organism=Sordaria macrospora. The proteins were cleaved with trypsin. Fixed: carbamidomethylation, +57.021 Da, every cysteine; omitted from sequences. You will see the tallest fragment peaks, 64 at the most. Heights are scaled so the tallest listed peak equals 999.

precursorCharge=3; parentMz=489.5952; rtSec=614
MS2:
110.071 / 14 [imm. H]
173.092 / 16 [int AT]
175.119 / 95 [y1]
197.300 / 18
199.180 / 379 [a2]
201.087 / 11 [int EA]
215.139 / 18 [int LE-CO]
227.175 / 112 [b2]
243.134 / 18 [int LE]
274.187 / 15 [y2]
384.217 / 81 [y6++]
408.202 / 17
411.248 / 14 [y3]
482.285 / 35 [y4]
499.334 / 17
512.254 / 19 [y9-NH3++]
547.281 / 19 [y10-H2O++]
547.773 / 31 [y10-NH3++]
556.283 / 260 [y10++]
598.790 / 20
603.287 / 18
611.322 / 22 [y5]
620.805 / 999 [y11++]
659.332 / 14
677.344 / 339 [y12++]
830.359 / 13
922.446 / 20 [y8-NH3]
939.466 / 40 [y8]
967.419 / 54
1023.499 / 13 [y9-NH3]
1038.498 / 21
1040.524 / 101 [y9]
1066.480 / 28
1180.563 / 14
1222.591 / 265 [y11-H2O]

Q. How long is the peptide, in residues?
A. It has 13 residues.

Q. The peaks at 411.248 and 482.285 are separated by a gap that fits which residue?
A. Between the peaks lies a gap of 71.037, matching alanine (A), for which the residue mass is 71.037.

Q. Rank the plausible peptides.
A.
1) LLEATGDREAHVR (near certain)